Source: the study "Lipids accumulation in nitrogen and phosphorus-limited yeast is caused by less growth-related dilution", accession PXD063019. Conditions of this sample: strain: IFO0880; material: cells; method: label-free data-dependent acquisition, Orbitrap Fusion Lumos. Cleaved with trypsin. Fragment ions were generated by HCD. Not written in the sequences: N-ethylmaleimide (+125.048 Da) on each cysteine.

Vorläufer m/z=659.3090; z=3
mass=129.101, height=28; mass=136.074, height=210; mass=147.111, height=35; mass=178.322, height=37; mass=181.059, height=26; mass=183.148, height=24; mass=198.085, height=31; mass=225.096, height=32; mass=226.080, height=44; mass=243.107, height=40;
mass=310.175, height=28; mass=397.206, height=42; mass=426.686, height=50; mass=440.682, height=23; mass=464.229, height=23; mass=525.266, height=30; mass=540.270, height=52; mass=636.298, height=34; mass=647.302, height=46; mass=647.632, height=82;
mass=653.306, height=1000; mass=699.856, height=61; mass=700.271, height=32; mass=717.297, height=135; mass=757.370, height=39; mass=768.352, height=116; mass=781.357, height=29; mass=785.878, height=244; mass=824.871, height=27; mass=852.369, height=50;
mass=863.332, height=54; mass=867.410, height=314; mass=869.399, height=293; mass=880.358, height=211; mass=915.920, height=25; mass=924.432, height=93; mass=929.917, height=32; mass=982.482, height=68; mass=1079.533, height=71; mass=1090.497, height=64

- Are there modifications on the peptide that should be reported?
  No reportable modification.

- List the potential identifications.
  QNYGDRYPLTDQQSYK
Chance of being right: 0.99
Lower-ranked matches: nothing close

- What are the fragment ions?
  129.101 → y1-H2O
136.074 → Y immonium
147.111 → y1
225.096 → b2-H2O
226.080 → b2-NH3
243.107 → b2
310.175 → y2
397.206 → y3
426.686 → y7-NH3 2+
440.682 → b7-NH3 2+
525.266 → y4
540.270 → y9 2+
636.298 → y5-NH3
653.306 → precursor-H2O 3+
699.856 → y11 2+
717.297 → b6-NH3
757.370 → y12 2+
768.352 → y6
781.357 → b13-H2O 2+
785.878 → y13 2+
824.871 → b14-H2O 2+
852.369 → y7-NH3
867.410 → y14 2+
869.399 → y7
880.358 → b7-NH3
915.920 → y15-NH3 2+
924.432 → y15 2+
982.482 → y8
1079.533 → y9
1090.497 → b9-NH3